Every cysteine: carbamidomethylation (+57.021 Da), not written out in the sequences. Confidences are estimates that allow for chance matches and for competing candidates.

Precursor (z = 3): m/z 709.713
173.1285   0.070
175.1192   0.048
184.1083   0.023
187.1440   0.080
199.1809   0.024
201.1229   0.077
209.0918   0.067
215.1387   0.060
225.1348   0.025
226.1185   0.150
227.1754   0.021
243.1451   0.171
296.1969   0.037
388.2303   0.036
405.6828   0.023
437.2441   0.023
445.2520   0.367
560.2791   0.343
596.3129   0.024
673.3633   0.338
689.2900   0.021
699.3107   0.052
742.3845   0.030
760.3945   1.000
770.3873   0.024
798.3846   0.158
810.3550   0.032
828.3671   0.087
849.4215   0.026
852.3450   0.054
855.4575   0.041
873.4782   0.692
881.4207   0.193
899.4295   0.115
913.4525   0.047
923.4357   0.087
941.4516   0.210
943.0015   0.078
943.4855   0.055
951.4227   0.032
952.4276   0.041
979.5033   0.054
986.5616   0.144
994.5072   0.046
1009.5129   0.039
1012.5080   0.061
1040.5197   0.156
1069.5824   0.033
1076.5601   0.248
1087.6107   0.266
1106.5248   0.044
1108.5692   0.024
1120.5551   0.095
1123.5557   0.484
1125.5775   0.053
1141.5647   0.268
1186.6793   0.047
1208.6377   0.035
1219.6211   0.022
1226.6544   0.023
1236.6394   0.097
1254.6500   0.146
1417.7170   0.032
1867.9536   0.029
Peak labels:
* 175.1192 = y1+ +R
* 388.2303 = y4+ +GGV
* 445.2520 = y5+ +G
* 560.2791 = y6+ +D
* 673.3633 = y7+ +L
* 760.3945 = y8+ +S
* 873.4782 = y9+ +L
* 986.5616 = y10+ +I
* 1087.6107 = y11+ +T
* 1186.6793 = y12+ +V
* 943.0015 = y19++
* 243.1451 = b2+ +NK
* 828.3671 = b8+
* 941.4516 = b9+ +L
* 1040.5197 = b10+ +V
* 1141.5647 = b11+ +T
* 1254.6500 = b12+ +I
* 742.3845 = y8-H2O+
* 1867.9536 = y19-NH3+
* 225.1348 = b2-H2O+
* 226.1185 = b2-NH3+
* 810.3550 = b8-H2O+
* 405.6828 = b8-H2O++
* 923.4357 = b9-H2O+
* 1123.5557 = b11-H2O+
* 1236.6394 = b12-H2O+
* 913.4525 = a9+
* 1226.6544 = a12+
* 173.1285 = SL-CO internal
* 187.1440 = TI-CO internal
* 199.1809 = IL-CO internal
* 201.1229 = SL internal
* 215.1387 = TI internal
* 227.1754 = IL internal
Match: NKPPSCGSLVTILSLDGGGVR
ID confidence: near certain, 99%
Monoisotopic mass: 2126.1154 Da | Share of listed intensity explained: 76% | Order not shown by the fragments: N1-K2, P3-S8, G18-V20

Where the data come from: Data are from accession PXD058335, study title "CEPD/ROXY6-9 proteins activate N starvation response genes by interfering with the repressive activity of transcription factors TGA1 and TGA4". Material from Arabidopsis thaliana was analysed. Sample conditions: strain: Col-0; material: root; treatment: biotin 150 µM, 1 h; extract: streptavidin pull-down of biotinylated proteins. Enzymatic digestion was performed using trypsin. The instrument used was Q Exactive HF. The software merged each recognised isotope cluster into one peak at charge 1.